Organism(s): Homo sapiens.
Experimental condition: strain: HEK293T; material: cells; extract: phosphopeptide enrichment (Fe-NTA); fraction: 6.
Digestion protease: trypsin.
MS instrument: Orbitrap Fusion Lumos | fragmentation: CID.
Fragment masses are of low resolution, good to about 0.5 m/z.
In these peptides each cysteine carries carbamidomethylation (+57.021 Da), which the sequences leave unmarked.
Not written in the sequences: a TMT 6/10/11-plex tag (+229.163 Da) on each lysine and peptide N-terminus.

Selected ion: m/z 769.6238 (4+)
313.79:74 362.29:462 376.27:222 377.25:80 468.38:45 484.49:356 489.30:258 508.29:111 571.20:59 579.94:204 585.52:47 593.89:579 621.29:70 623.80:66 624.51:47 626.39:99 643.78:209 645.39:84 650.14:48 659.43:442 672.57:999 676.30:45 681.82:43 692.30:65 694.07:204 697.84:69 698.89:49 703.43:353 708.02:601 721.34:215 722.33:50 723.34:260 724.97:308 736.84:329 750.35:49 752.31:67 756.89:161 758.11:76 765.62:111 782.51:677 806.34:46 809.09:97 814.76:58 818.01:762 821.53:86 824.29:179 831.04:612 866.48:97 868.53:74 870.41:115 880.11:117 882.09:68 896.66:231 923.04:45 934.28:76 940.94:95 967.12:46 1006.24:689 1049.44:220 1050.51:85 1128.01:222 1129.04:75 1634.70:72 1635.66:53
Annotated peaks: 376.27 [y1], 489.30 [y2], 626.39 [y3], 313.79 [y3++], 723.34 [y4], 362.29 [y4++], 870.41 [y5], 484.49 [y6++], 721.34 [y10++], 756.89 [y11++], 814.76 [y12++], 880.11 [y13++], 676.30 [y15+++], 508.29 [b2], 621.29 [b3], 692.30 [b4], 806.34 [b5], 934.28 [b6], 1049.44 [b7], 593.89 [b8++], 659.43 [b9++], 724.97 [b10++], 782.51 [b11++], 1634.70 [b12], 818.01 [b12++], 866.48 [b13++], 623.80 [y9-H3PO4++], 708.02 [y11-H3PO4++], 831.04 [y13-H3PO4++], 896.66 [y14-H3PO4++], 643.78 [y15-H3PO4+++], 824.29 [y20-H3PO4+++], 809.09 [b12-H2O++], 1006.24 [b16-H3PO4++], 1128.01 [b18-H3PO4++], 672.57 [y10-H3PO4++ or y9++], 377.25 [y1 13C], 1050.51 [b7 13C], 1635.66 [b12 13C]
Candidates, best first:
* YDLANQDHMMDAPPLS(ph)PFPHIK - 0.99
Calculated monoisotopic mass: 3074.4801 Da
Explained intensity: 81%
Cleavages seen: 18 of 21
From protein: Retinoblastoma-like protein 1 (RBL1, P28749)
Residues whose order the peaks leave open: Y1-D2, P14-S16